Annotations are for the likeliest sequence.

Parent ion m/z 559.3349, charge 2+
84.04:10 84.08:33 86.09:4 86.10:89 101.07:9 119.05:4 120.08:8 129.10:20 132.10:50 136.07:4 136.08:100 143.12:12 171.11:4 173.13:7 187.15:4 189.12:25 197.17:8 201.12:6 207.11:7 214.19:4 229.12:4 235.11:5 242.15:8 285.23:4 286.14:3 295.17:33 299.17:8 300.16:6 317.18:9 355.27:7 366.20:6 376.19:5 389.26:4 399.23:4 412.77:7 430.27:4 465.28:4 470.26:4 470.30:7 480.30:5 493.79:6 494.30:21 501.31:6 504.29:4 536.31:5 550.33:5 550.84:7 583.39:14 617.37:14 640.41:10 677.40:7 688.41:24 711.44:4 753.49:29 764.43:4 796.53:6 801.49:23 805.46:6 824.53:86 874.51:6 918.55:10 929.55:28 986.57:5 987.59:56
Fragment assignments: y1 (132.10); y2 (189.12); y3 (317.18); y4 (430.27); y5 (501.31); b3 (389.26); b4 (504.29); b5 (617.37); b6 (688.41); b7 (801.49); b8 (929.55); b8²⁺ (465.28); b9 (986.57); b9²⁺ (493.79); y2-H2O (171.11); y3-H2O (299.17); y3-NH3 (300.16); a2 (214.19); precursor-H2O²⁺ (550.33); int. LFD (376.19); imm. Q-NH3 (84.04); imm. K-NH3 (84.08); imm. L/I (86.10); imm. Q (101.07); imm. F (120.08)
Potential peptides:
1. KLFDLALQGL: 99%
Cleavages seen: 7 of 9
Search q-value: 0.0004
From protein: Cytoplasmic FMR1-interacting protein 1 (CYFIP1, Q7L576)
Position in protein: 389-398
Taxon: Homo sapiens
Order not fixed by the main ion series: K1-F3
Another precursor seems to contribute: KILDIGLAYI (2+), giving y2 (295.17); b3 (355.27); y3 (366.20); b4 (470.30); y5 (536.31); b5 (583.39); b6 (640.41); b7 (753.49); y7 (764.43); b8 (824.53); b9 (987.59)

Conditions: This sample is of Homo sapiens origin. Recorded for this sample: run type: fraction series; strain: SK-N-MC expressing HLA-A*02:01; material: cells; health: Ewing sarcoma; treatment: interferon gamma; dose: 100 IU/mL; time: 24 h; extract: HLA class I peptides (bb7.2 immunoprecipitation); fraction: 7. Protease: none. Fragmentation by HCD; spectra measured on Orbitrap Fusion.